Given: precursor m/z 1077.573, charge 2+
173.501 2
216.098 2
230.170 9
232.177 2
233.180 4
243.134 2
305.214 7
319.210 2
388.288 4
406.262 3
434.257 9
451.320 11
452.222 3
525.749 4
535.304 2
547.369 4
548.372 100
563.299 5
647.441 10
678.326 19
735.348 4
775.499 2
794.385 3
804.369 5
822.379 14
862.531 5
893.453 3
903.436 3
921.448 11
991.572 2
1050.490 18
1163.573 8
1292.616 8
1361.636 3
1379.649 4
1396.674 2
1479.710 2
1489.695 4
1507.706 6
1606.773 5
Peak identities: y1 (451.320), y2 (548.372), y3 (647.441), y4 (775.499), y5 (862.531), y6 (991.572), b1 (434.257), b2 (563.299), b3 (678.326), b4 (735.348), b5 (822.379), b6 (921.448), b7 (1050.490), b8 (1163.573), b9 (1292.616), b10 (1379.649), b11 (1507.706), b12 (1606.773), b5-H2O (804.369), b6-H2O (903.436), b10-H2O (1361.636), b11-H2O (1489.695), a1 (406.262), a2 (535.304), a5 (794.385), a6 (893.453), a11 (1479.710), internal SQ (216.098), internal EL (243.134), cleaved tag (305.214)
Call: [TMTpro]-EEDGSVELESQVPK[TMTpro], firm, 99%
Mods: a TMTpro tag on the N-terminus and a TMTpro tag on K14; Molecular formula: C80[13C]14H154N18[15N]4O34; Calculated monoisotopic mass: 2153.1349 Da; Share of listed intensity explained: 88%; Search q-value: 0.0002; Taxon: Rattus norvegicus; Measured neutral mass: 2153.131 Da

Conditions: The sample derives from Rattus norvegicus. The digesting enzyme was trypsin. The measurements used Orbitrap Fusion as the mass spectrometer and HCD for fragmentation.